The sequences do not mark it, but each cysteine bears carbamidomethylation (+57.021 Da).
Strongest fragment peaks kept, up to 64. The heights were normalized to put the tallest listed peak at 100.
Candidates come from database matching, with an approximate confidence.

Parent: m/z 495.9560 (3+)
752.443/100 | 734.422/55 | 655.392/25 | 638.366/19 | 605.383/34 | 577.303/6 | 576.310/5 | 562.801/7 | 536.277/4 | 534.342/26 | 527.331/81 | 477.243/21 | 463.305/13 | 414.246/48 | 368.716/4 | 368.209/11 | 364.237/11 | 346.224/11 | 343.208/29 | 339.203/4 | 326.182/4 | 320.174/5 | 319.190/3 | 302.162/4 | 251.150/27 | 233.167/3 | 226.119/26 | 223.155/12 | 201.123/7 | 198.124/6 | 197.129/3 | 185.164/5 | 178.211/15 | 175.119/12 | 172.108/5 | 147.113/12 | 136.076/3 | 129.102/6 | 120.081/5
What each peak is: 175.119 = y1 +R, 343.208 = y3 +PA, 172.108 = y3^2, 414.246 = y4 +A, 527.331 = y5 +L, 655.392 = y6 +Q, 752.443 = y7 +P, 251.150 = b2 +HL, 364.237 = b3 +L, 463.305 = b4 +V, 534.342 = b5 +A, 605.383 = b6 +A, 734.422 = b7 +E, 326.182 = y3-17, 638.366 = y6-17, 368.209 = y7-17^2, 346.224 = b3-18, 223.155 = a2, 198.124 = internal PQ-28, 226.119 = internal PQ, 339.203 = internal PQL
Peptide: HLLVAAEPQLAPAR
ID confidence: 0.99
Next best: nothing close
PTMs: none
Monoisotopic mass: 1484.8463 Da
Mass error: -0.1 ppm
Share of listed intensity explained: 83%
Bond coverage: 11 of 13
Order taken from the database: H1-L2, P12-A13

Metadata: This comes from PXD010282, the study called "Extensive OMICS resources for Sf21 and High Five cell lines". The study covers Spodoptera frugiperda and Trichoplusia ni. Conditions of this sample: strain: High Five; material: cells; extract: tryptic peptides, high pH reversed-phase prefractionated; method: MaxQuant Andromeda peak list, HCD FTMS. The sample was digested using trypsin. Peaks come from MaxQuant's processed lists, in which most multiply charged fragments are given as 1+.